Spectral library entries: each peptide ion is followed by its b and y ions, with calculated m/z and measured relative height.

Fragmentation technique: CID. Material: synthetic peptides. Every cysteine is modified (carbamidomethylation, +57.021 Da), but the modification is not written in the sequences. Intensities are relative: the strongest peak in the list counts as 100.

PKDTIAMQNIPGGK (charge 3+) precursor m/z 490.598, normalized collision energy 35
<peaks>
(1209.630,1) (b(11)+)
(1112.577,1) (b(10)+)
(1028.556,1) (y(10)+)
(999.493,4) (b(9)+)
(915.472,3) (y(9)+)
(885.450,3) (b(8)+)
(844.435,11) (y(8)+)
(757.391,16) (b(7)+)
(713.394,42) (y(7)+)
(686.866,4) (y(13)++)
(662.340,3) (b(13)++)
(633.829,1) (b(12)++)
(626.351,30) (b(6)+)
(622.819,2) (y(12)++)
(605.318,3) (b(11)++)
(585.336,78) (y(6)+)
(565.305,1) (y(11)++)
(556.792,33) (b(10)++)
(555.314,19) (b(5)+)
(500.250,11) (b(9)++)
(471.293,26) (y(5)+)
(458.239,14) (y(9)++)
(443.229,20) (b(8)++)
(442.230,3) (b(4)+)
(422.721,42) (y(8)++)
(379.199,11) (b(7)++)
(358.208,100) (y(4)+)
(357.201,20) (y(7)++)
(341.182,10) (b(3)+)
(313.679,2) (b(6)++)
(293.171,1) (y(6)++)
(278.160,2) (b(5)++)
(261.156,6) (y(3)+)
(236.150,1) (y(5)++)
(226.155,4) (b(2)+)
(204.134,2) (y(2)+)
(179.608,1) (y(4)++)
(171.095,1) (b(3)++)
(147.113,1) (y(1)+)
</peaks>

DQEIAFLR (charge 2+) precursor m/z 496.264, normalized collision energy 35
<peaks>
(876.494,1) (y(7)+)
(817.409,8) (b(7)+)
(748.435,100) (y(6)+)
(704.325,11) (b(6)+)
(619.393,63) (y(5)+)
(557.257,20) (b(5)+)
(506.309,100) (y(4)+)
(486.219,39) (b(4)+)
(438.751,2) (y(7)++)
(435.271,39) (y(3)+)
(373.135,44) (b(3)+)
(310.200,1) (y(5)++)
(288.203,17) (y(2)+)
(244.093,44) (b(2)+)
(175.119,6) (y(1)+)
</peaks>

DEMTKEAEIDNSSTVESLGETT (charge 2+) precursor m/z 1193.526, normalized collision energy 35
<peaks>
(1979.875,17) (b(18)+)
(1909.887,1) (y(18)+)
(1866.791,6) (b(17)+)
(1781.792,5) (y(17)+)
(1779.759,22) (b(16)+)
(1652.750,6) (y(16)+)
(1650.716,41) (b(15)+)
(1581.713,14) (y(15)+)
(1551.648,14) (b(14)+)
(1452.670,22) (y(14)+)
(1450.600,13) (b(13)+)
(1363.568,18) (b(12)+)
(1339.586,53) (y(13)+)
(1276.536,13) (b(11)+)
(1224.559,8) (y(12)+)
(1162.493,34) (b(10)+)
(1136.013,5) (y(21)++)
(1133.997,24) (b(21)++)
(1110.516,9) (y(11)+)
(1083.473,17) (b(20)++)
(1071.491,6) (y(20)++)
(1047.466,100) (b(9)+)
(1023.484,12) (y(10)+)
(990.441,7) (b(18)++)
(955.447,5) (y(18)++)
(936.452,6) (y(9)+)
(934.382,36) (b(8)+)
(890.383,4) (b(16)++)
(835.404,9) (y(8)+)
(805.340,16) (b(7)+)
(776.328,1) (b(14)++)
(736.336,19) (y(7)+)
(734.303,10) (b(6)+)
(682.288,3) (b(12)++)
(638.772,1) (b(11)++)
(607.293,10) (y(6)+)
(605.260,2) (b(5)+)
(520.261,4) (y(5)+)
(477.165,2) (b(4)+)
(407.177,2) (y(4)+)
(376.117,1) (b(3)+)
(350.156,1) (y(3)+)
</peaks>

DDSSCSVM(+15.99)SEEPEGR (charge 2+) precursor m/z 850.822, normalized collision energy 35
<peaks>
(1470.583,2) (y(13)+)
(1296.520,6) (y(11)+)
(1243.409,73) (b(11)+)
(1136.489,18) (y(10)+)
(1114.366,14) (b(10)+)
(1049.457,17) (y(9)+)
(985.324,4) (b(9)+)
(950.388,50) (y(8)+)
(898.292,10) (b(8)+)
(803.353,52) (y(7)+)
(793.309,1) (y(14)++)
(751.256,9) (b(7)+)
(735.795,14) (y(13)++)
(716.321,17) (y(6)+)
(652.188,1) (b(6)+)
(648.763,6) (y(11)++)
(587.278,42) (y(5)+)
(565.156,3) (b(5)+)
(525.232,2) (y(9)++)
(458.236,100) (y(4)+)
(405.125,1) (b(4)+)
</peaks>

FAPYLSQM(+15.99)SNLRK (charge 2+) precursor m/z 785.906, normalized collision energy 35
<peaks>
(1424.699,2) (b(12)+)
(1423.736,1) (y(12)+)
(1352.699,4) (y(11)+)
(1268.598,1) (b(11)+)
(1255.646,2) (y(10)+)
(1155.514,1) (b(10)+)
(1092.583,6) (y(9)+)
(1041.471,1) (b(9)+)
(979.499,15) (y(8)+)
(954.439,1) (b(8)+)
(892.467,3) (y(7)+)
(807.404,1) (b(7)+)
(764.408,5) (y(6)+)
(712.853,8) (b(12)++)
(712.372,8) (y(12)++)
(679.345,2) (b(6)+)
(676.853,100) (y(11)++)
(628.327,2) (y(10)++)
(617.373,3) (y(5)+)
(592.313,4) (b(5)+)
(546.795,3) (y(9)++)
(530.341,2) (y(4)+)
(490.253,1) (y(8)++)
(479.229,2) (b(4)+)
(446.737,1) (y(7)++)
(416.298,1) (y(3)+)
(316.166,1) (b(3)+)
(303.214,2) (y(2)+)
</peaks>

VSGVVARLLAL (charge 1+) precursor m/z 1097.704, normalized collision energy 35
<peaks>
(998.636,4) (y(10)+)
(966.609,100) (b(10)+)
(911.604,21) (y(9)+)
(895.572,33) (b(9)+)
(854.582,6) (y(8)+)
(782.488,22) (b(8)+)
(755.514,5) (y(7)+)
(669.404,78) (b(7)+)
(656.445,12) (y(6)+)
(585.408,10) (y(5)+)
(513.303,8) (b(6)+)
(442.266,8) (b(5)+)
(429.307,1) (y(4)+)
(343.198,7) (b(4)+)
(316.223,1) (y(3)+)
</peaks>

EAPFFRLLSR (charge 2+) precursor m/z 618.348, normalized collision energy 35
<peaks>
(1106.647,1) (y(9)+)
(1061.578,4) (b(9)+)
(1035.610,1) (y(8)+)
(974.546,2) (b(8)+)
(938.557,1) (y(7)+)
(861.462,1) (b(7)+)
(791.489,1) (y(6)+)
(748.378,2) (b(6)+)
(644.420,1) (y(5)+)
(592.277,1) (b(5)+)
(553.827,100) (y(9)++)
(531.293,2) (b(9)++)
(518.309,18) (y(8)++)
(488.319,8) (y(4)+)
(469.782,1) (y(7)++)
(445.208,1) (b(4)+)
(431.235,1) (b(7)++)
(396.248,1) (y(6)++)
(375.235,2) (y(3)+)
(374.692,1) (b(6)++)
(322.714,1) (y(5)++)
(298.140,1) (b(3)+)
(262.151,2) (y(2)+)
(201.087,1) (b(2)+)
(175.119,1) (y(1)+)
</peaks>

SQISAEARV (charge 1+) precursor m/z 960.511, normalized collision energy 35
<peaks>
(873.479,3) (y(8)+)
(843.432,100) (b(8)+)
(745.420,16) (y(7)+)
(687.331,18) (b(7)+)
(632.336,6) (y(6)+)
(616.294,17) (b(6)+)
(545.304,10) (y(5)+)
(487.251,7) (b(5)+)
(474.267,5) (y(4)+)
(416.214,5) (b(4)+)
(345.224,74) (y(3)+)
(329.182,5) (b(3)+)
(274.187,1) (y(2)+)
</peaks>

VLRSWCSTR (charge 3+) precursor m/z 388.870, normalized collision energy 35
<peaks>
(802.403,1) (b(6)+)
(796.341,1) (y(6)+)
(709.309,1) (y(5)+)
(642.372,6) (b(5)+)
(533.267,100) (y(8)++)
(523.229,18) (y(4)+)
(495.745,1) (b(8)++)
(476.725,91) (y(7)++)
(456.293,1) (b(4)+)
(445.221,4) (b(7)++)
(401.705,8) (b(6)++)
(398.674,1) (y(6)++)
(369.261,6) (b(3)+)
(363.199,45) (y(3)+)
(355.158,3) (y(5)++)
(321.690,18) (b(5)++)
(276.167,6) (y(2)+)
(262.118,7) (y(4)++)
(228.650,2) (b(4)++)
(213.160,11) (b(2)+)
(185.134,18) (b(3)++)
(182.103,1) (y(3)++)
(175.119,5) (y(1)+)
</peaks>

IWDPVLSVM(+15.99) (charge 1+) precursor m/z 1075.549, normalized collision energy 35
<peaks>
(962.465,1) (y(8)+)
(910.503,100) (b(8)+)
(811.435,40) (b(7)+)
(776.386,22) (y(7)+)
(724.403,79) (b(6)+)
(661.359,61) (y(6)+)
(611.319,22) (b(5)+)
(564.306,1) (y(5)+)
(512.250,4) (b(4)+)
(465.238,16) (y(4)+)
(415.198,4) (b(3)+)
(352.154,2) (y(3)+)
(300.171,1) (b(2)+)
</peaks>